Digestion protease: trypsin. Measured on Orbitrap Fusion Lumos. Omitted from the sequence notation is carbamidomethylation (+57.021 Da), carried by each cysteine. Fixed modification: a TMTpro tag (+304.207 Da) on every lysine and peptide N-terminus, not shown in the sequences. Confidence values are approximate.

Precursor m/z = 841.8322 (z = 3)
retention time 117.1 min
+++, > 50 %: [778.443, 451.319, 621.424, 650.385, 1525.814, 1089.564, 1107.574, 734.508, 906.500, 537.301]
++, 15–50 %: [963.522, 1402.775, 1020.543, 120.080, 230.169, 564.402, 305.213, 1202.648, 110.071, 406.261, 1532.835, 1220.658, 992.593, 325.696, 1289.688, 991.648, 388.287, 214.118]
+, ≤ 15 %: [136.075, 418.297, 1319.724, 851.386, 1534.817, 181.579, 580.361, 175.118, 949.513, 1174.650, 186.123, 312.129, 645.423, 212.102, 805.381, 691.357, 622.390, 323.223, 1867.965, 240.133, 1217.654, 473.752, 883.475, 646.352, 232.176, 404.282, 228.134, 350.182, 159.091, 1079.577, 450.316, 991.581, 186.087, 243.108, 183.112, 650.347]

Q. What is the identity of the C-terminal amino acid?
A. Lysine, K.

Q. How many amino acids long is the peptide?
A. Residue count: 19.

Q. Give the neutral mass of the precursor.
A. Applying (m/z − 1.00728) × 3 yields 2522.475 Da.

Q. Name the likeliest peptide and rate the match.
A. TMIQQGGSIVNVGSIIGLK (0.99)

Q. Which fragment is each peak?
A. y1 = 451.319; y2 = 564.402; y3 = 621.424; y4 = 734.508; y7 = 991.648; b1 = 406.261; b2 = 537.301; b3 = 650.385; b4 = 778.443; b5 = 906.500; b6 = 963.522; b7 = 1020.543; b8 = 1107.574; b9 = 1220.658; b10 = 1319.724; b12 = 1532.835; b8-H2O = 1089.564; b9-H2O = 1202.648; a3 = 622.390; a8 = 1079.577; int. QG = 186.087; int. VN-CO = 186.123; int. VN = 214.118; int. QGG = 243.108; tag ion = 305.213

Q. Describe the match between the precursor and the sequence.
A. Compared with the calculated m/z (841.8323), the error amounts to -0.1 ppm.

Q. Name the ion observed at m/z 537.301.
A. That peak, m/z 537.301, is b2: the first 2 residues (TM), charge 1+.